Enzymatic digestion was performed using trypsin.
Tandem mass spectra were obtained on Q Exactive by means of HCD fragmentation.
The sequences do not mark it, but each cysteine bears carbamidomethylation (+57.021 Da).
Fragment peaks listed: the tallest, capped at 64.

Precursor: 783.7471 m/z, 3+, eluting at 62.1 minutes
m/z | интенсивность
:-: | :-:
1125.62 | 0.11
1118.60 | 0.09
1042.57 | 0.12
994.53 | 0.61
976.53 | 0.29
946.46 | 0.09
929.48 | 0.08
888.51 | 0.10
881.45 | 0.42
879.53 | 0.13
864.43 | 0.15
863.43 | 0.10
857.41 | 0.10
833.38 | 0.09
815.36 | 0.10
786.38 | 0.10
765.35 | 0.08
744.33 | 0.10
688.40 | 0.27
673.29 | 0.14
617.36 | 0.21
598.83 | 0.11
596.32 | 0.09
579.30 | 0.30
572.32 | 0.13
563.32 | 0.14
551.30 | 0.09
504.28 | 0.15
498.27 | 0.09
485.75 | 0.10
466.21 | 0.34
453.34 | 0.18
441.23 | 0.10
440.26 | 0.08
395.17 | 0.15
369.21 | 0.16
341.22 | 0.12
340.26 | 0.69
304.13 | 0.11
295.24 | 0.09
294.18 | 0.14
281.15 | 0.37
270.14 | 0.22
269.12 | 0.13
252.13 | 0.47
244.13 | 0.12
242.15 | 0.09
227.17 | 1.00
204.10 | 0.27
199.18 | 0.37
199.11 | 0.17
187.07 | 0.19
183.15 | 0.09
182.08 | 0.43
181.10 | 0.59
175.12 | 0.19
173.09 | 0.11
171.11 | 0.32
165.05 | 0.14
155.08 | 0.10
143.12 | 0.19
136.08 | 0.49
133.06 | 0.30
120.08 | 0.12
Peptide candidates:
1) YASLSEQELPLTESLALTIDR: strong, 90%
Mods: none
Chemical formula: C103H169N25O37
Monoisotopic mass: 2348.2111 Da
Precursor error: +3.6 ppm
Intensity explained: 14%
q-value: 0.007
Precursor neutral mass: 2348.219 Da
Residues the ladder does not order: Y1-L11, T12-E13, S14-L15, T18-D20
What each peak is: immonium Y at 136.08 | y1 at 175.12 | y4-NH3^2+ at 244.13 | b3-H2O at 304.13 | y4 at 504.28 | y10-NH3^2+ at 551.30 | y5 at 617.36 | y6 at 688.40 | y8 at 888.51 | y10 at 1118.60